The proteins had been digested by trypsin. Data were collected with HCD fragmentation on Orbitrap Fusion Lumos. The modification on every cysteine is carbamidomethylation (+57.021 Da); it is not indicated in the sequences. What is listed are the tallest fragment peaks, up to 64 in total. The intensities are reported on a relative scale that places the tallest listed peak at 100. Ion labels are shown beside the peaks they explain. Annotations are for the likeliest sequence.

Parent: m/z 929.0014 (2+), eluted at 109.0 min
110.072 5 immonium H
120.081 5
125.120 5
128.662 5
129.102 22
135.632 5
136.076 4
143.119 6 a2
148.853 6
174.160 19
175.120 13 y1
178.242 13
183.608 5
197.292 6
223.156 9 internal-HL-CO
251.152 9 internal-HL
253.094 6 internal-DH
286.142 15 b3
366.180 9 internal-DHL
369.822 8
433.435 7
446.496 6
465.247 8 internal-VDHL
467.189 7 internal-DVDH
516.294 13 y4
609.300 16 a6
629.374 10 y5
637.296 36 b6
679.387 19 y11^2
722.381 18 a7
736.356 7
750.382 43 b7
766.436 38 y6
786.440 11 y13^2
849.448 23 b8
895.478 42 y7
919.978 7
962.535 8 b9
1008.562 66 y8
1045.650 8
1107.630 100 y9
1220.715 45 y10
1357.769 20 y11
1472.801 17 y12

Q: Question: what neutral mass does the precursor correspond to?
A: By the relation M = (m/z − 1.00728) × 2, M is 1855.988 Da.

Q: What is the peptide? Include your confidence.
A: GLDVDHLVIEHINVQR [confident]

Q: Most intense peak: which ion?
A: The signal at m/z 1107.630 corresponds to y9, namely the last 9 residues (VIEHINVQR), charge 1+.

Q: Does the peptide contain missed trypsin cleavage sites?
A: No, none.

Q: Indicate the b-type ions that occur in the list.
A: b3, b6, b7, b8 and b9.

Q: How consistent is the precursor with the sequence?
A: Calc. m/z 929.0025, error -1.2 ppm.